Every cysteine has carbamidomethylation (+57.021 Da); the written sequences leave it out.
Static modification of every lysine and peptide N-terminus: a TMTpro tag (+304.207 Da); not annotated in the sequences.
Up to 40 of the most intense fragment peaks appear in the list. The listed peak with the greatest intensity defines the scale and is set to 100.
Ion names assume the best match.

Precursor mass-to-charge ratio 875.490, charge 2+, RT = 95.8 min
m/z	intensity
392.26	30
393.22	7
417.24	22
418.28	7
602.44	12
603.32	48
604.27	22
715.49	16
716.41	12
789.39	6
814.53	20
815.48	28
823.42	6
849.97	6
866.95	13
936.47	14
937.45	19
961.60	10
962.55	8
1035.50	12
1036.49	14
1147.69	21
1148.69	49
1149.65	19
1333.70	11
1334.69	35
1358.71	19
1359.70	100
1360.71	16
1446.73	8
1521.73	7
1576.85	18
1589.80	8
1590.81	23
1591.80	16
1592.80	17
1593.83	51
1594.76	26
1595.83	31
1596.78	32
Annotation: 392.26 b1 | 393.22 b1 isotope | 417.24 y3 | 418.28 y3 isotope | 602.44 b3 | 603.32 y5 | 604.27 y5 isotope | 715.49 b4 | 789.39 y7 | 814.53 b5 | 936.47 y8 | 961.60 b6 | 1035.50 y9 | 1147.69 b8 | 1148.69 y10 | 1149.65 y10 isotope | 1333.70 b10 | 1358.71 y12 | 1446.73 b11
Potential peptides: {"SPLLVFADADLER": 0.99}
PTMs: only the fixed ones | Elemental formula: C73[13C]7H129N17[15N]2O24 | Calculated monoisotopic mass: 1748.9633 Da | Bond coverage: 8 of 12 | Protein's organism: Streptomyces formicae | Neutral mass: 1748.965 Da | Order taken from the database: P2-L3, A7-D8, A9-D10, E12-R13

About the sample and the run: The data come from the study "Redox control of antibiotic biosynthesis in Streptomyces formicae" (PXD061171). This sample is of Streptomyces formicae origin. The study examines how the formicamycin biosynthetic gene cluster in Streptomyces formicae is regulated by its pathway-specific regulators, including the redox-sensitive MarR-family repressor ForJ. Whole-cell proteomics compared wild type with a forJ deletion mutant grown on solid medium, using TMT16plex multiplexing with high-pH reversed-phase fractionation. Sample details: material: whole-cell biomass; medium: SFM agar; time: 5 days growth. Digestion: trypsin. Data were collected with CID fragmentation on Orbitrap Eclipse. Low-resolution MS/MS; allow 0.5 m/z on fragment masses.